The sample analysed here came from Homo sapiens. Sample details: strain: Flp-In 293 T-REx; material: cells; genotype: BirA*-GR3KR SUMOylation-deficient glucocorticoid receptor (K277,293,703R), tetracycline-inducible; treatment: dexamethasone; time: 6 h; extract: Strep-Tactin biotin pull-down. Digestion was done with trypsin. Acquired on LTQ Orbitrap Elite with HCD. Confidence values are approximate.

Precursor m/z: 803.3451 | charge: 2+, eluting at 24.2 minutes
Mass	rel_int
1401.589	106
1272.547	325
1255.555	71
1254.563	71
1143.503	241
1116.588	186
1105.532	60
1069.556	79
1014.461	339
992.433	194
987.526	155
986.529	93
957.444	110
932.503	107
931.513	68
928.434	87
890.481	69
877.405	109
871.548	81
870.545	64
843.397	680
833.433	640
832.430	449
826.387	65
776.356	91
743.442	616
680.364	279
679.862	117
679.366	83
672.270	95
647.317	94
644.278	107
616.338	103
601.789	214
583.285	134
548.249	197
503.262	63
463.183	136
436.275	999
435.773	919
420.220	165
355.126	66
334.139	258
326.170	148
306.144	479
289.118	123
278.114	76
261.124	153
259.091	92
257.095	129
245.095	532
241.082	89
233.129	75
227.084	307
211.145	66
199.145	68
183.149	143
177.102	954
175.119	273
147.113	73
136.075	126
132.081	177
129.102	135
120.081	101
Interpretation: (cam)-FEEEGNPYYSSAR (high, 85%)
Chemical formula: C70H96N18O26
Mass error: +0.8 ppm
Source protein: Methylcrotonoyl-CoA carboxylase beta chain, mitochondrial (MCCC2, Q9HCC0)
Organism: Homo sapiens
Precursor neutral mass: 1604.676 Da
Interpreted peaks: 175.119 [y1], 420.220 [y4], 583.285 [y5], 843.397 [y7], 957.444 [y8], 1014.461 [y9], 1143.503 [y10], 1272.547 [y11], 1401.589 [y12], 334.139 [b2], 463.183 [b3], 177.102 [a1], 306.144 [a2], 120.081 [F immonium], 136.075 [Y immonium]